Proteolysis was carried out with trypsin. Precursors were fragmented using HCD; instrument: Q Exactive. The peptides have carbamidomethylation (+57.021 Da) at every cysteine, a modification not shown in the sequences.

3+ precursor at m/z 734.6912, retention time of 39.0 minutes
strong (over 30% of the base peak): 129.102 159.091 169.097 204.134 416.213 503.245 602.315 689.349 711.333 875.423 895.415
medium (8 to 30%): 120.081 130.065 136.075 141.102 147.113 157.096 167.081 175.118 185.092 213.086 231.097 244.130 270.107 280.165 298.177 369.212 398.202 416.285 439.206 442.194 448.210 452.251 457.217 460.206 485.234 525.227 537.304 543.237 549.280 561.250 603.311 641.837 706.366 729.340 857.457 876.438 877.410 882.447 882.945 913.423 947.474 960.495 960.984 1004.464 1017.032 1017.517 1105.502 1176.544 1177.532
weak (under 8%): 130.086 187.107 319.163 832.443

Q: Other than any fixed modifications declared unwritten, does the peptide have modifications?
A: Modifications to report: none.

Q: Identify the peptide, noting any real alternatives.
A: ESDKTPAPSLATEWSVSPDGK 99%

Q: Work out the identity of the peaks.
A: {"147.113": "y1", "204.134": "y2", "319.163": "y3", "416.213": "y4", "503.245": "y5", "602.315": "y6", "689.349": "y7", "875.423": "y8", "1004.464": "y9", "1105.502": "y10", "1176.544": "y11", "460.206": "b4", "561.250": "b5", "729.340": "b7", "913.423": "b9", "457.217": "b9 2+", "549.280": "b11 2+", "129.102": "y1-H2O", "130.086": "y1-NH3", "187.107": "y2-NH3", "398.202": "y4-H2O", "485.234": "y5-H2O", "442.194": "b4-H2O", "543.237": "b5-H2O", "711.333": "b7-H2O", "895.415": "b9-H2O", "448.210": "b9-H2O 2+", "141.102": "int PA-CO", "157.096": "int PS-CO", "167.081": "int PS-H2O", "169.097": "int PA", "185.092": "int PS", "213.086": "int PD", "231.097": "int TE", "244.130": "int DK", "270.107": "int PDG", "280.165": "int PSL-H2O", "298.177": "int PSL", "369.212": "int APSL", "537.304": "int PAPSLA", "159.091": "imm. W"}

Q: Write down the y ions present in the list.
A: y1, y2, y3, y4, y5, y6, y7, y8, y9, y10 and y11.

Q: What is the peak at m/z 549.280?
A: m/z 549.280 represents b11 2+, namely the first 11 residues (ESDKTPAPSLA), charge 2+.